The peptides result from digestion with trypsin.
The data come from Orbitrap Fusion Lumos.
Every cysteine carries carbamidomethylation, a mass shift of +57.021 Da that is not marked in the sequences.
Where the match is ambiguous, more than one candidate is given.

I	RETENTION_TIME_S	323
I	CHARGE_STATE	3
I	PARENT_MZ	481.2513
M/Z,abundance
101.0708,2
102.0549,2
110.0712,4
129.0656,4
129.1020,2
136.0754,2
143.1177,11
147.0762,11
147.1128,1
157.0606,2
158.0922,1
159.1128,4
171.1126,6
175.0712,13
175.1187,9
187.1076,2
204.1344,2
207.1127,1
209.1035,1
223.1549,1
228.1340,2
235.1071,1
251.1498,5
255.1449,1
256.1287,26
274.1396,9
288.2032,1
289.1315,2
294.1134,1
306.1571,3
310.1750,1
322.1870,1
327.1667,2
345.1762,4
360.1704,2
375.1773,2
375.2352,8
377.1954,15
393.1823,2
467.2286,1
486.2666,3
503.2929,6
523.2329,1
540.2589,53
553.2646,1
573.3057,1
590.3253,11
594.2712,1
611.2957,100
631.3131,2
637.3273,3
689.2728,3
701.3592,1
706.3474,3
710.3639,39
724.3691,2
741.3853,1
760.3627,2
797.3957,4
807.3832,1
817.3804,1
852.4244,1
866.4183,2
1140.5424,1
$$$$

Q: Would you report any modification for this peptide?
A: No modifications to list.

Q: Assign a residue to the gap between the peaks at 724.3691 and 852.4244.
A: Difference 128.0553, in line with glutamine (Q) (residue mass 128.0586).

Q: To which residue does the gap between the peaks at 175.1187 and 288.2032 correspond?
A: The spacing comes out at 113.0845. That corresponds to leucine or isoleucine (L/I), residue mass 113.0841.

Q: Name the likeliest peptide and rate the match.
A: GILHTDSQSQSLR, 99%

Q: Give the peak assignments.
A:
101.0708 Q immonium
110.0712 H immonium
143.1177 a(2)
158.0922 y(1)-17
171.1126 b(2)
175.1187 y(1)
288.2032 y(2)
375.2352 y(3)
486.2666 y(4)-17
503.2929 y(4)
590.3253 y(5)
637.3273 b(6)
701.3592 y(6)-17
706.3474 b(7)-18
724.3691 b(7)
852.4244 b(8)
1140.5424 y(10)-18

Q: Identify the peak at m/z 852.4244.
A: It is b(8) at m/z 852.4244: the first 8 residues (GILHTDSQ), charge 1+.